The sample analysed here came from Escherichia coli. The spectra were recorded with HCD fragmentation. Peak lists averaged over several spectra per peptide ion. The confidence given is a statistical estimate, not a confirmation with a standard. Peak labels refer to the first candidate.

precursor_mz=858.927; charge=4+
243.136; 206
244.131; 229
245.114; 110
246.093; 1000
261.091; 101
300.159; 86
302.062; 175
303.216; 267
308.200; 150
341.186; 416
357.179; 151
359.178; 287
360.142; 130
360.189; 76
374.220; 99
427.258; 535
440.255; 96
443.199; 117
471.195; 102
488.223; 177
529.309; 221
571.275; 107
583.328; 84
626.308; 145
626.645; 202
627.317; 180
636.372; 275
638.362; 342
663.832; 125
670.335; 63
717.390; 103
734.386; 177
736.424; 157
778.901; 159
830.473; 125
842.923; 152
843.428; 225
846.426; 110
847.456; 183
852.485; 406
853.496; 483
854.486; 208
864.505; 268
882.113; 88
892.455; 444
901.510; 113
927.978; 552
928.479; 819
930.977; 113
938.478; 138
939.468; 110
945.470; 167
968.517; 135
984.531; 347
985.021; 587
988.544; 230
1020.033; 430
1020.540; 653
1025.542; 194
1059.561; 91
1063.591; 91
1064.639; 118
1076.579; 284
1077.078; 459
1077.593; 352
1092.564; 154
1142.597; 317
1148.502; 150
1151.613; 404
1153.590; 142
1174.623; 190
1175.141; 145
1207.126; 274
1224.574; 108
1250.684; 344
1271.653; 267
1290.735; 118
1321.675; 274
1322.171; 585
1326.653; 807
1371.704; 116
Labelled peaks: [(246.093, "b2"), (1077.593, "y19(2+)"), (359.178, "b3"), (303.216, "y2"), (529.309, "y4"), (488.223, "b4"), (1092.564, "b20-18(2+)"), (1148.502, "b10"), (471.195, "b4-17"), (882.113, "y23(3+)")]
Assignment: MNLEMAVTEEMLAIAVETKPHFCCLVPEKR [0.90]
Chemical formula: C149H246N38O44S5; Theoretical neutral mass: 3431.6784 Da; Share of listed intensity explained: 14%; Bonds covered: 8 of 29; Protein: Pyridoxine 5'-phosphate synthase (pdxJ, P0A794); Residues: 69-98